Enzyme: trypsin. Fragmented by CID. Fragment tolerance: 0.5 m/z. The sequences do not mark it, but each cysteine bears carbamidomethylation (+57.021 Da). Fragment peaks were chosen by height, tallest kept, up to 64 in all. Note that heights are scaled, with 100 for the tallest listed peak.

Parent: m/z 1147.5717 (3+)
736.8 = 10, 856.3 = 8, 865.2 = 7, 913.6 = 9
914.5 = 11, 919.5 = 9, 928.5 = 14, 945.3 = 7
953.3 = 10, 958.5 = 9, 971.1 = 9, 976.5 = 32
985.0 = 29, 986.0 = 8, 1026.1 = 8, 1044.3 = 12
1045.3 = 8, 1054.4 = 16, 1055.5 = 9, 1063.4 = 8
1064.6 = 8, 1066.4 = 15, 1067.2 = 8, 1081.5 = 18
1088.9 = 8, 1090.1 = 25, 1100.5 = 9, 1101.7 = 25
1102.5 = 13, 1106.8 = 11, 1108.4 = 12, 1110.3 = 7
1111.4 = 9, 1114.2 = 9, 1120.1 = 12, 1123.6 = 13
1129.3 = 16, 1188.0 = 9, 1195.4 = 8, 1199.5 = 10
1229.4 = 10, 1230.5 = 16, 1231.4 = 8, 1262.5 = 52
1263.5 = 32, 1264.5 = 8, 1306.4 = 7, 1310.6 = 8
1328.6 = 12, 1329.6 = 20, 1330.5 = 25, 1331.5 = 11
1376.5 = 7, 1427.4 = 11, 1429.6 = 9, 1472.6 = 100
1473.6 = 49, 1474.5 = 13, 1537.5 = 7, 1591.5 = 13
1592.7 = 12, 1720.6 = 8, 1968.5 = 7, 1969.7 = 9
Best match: SNDKELEEVNLNNIQDIPIPVLSDLCEAMK - probable
PTMs: only the fixed ones
Molecular formula: C146H242N38O53S2
Mass error: +2.4 ppm
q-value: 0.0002
Ion assignments:
736.8: y13++
919.5: b16-H2O++
928.5: b16++
945.3: b8
953.3: y8
985.0: b17++
1044.3: b9
1045.3: b9 isotope
1066.4: y9
1067.2: y9 isotope
1090.1: b19++
1188.0: b21++
1199.5: y21++
1262.5: y11
1263.5: y11 isotope
1472.6: y13
1473.6: y13 isotope